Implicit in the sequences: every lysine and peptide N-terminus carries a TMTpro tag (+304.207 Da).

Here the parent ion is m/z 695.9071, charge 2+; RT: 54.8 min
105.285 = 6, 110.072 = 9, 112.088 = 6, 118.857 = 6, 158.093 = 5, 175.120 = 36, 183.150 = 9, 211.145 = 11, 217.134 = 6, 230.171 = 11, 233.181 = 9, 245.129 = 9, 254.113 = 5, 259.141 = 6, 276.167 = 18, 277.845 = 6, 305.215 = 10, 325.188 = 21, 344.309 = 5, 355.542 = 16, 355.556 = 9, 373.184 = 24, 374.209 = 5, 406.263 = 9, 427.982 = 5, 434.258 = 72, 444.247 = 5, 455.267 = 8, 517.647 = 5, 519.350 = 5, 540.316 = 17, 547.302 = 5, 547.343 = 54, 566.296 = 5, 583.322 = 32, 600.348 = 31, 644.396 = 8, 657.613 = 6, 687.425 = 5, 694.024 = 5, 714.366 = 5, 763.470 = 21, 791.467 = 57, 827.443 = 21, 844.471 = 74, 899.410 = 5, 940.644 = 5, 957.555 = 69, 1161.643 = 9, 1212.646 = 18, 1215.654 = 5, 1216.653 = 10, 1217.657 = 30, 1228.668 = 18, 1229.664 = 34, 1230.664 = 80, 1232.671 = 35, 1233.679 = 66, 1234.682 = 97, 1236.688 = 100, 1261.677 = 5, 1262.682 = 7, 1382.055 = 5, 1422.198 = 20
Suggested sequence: ELPFPLNTR
Estimated probability: 99%
Modifications: only the fixed ones; Elemental formula: C58[13C]7H104N14[15N]2O17; Error: +4.0 ppm; Cleavages seen: 6 of 8; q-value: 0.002; Taxon: Mus musculus; Order taken from the database: P5-N7
Annotated peaks: 112.088 -> immonium R-NH3, 158.093 -> y1-NH3, 175.120 -> y1, 183.150 -> int. LP-CO, 211.145 -> int. LP, 217.134 -> int. PF-CO, 245.129 -> int. PF, 259.141 -> y2-NH3, 276.167 -> y2, 305.215 -> whole tag, 325.188 -> int. PLN, 373.184 -> y3-NH3, 374.209 -> y6++, 406.263 -> a1, 434.258 -> b1, 455.267 -> int. LPFP, 519.350 -> a2, 547.343 -> b2, 583.322 -> y5-NH3, 600.348 -> y5, 644.396 -> b3, 763.470 -> a4, 791.467 -> b4, 827.443 -> y7-NH3, 844.471 -> y7, 957.555 -> y8

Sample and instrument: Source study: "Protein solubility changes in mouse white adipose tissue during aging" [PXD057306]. The sample derives from Mus musculus. Sample conditions: run type: fraction series; material: white adipose tissue; fraction: basic pH reverse phase fraction 40. Protease: trypsin. These are HCD spectra acquired on Q Exactive HF.